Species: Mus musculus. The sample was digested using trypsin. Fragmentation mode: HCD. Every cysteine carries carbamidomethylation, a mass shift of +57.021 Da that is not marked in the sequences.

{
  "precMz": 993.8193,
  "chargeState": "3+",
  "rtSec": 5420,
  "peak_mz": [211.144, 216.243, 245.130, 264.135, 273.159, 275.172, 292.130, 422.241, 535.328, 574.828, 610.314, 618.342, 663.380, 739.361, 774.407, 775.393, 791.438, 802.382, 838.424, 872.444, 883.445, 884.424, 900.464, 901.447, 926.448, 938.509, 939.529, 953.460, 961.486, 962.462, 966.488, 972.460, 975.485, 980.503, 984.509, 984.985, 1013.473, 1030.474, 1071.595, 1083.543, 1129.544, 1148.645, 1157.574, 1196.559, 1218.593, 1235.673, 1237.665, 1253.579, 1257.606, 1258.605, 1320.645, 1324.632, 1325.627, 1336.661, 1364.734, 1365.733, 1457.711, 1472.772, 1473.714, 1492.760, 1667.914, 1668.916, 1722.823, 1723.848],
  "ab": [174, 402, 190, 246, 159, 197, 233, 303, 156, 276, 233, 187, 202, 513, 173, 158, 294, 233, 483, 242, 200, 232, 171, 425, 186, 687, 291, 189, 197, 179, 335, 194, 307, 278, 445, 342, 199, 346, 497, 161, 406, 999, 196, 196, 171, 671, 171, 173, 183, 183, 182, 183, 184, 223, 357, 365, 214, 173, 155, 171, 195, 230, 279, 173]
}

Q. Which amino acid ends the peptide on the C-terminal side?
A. Residue: lysine (K).

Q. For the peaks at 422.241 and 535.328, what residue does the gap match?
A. The match is leucine or isoleucine (L/I): gap 113.087, residue mass 113.084.

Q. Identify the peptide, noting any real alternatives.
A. QYPPSTQVEVQN[+0.9840]DGAESPIFQQLFQK, probability 90%

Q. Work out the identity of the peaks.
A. y2+ = 275.172; y3+ = 422.241; y4+ = 535.328; y5+ = 663.380; y6+ = 791.438; y7+ = 938.509; y9+ = 1148.645; y9++ = 574.828; y10+ = 1235.673; y10++ = 618.342; y11+ = 1364.734; y13+ = 1492.760; y15+ = 1722.823; y17++ = 975.485; b2+ = 292.130; b7+ = 802.382; b8+ = 901.447; b9+ = 1030.474; b10+ = 1129.544; b11+ = 1257.606; y6-NH3+ = 774.407; y17-H2O++ = 966.488; b8-H2O+ = 883.445; b8-NH3+ = 884.424; b9-NH3+ = 1013.473; a2+ = 264.135; internal PI = 211.144; b11+ isotope = 1258.605; y11+ isotope = 1365.733

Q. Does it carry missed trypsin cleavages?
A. None present.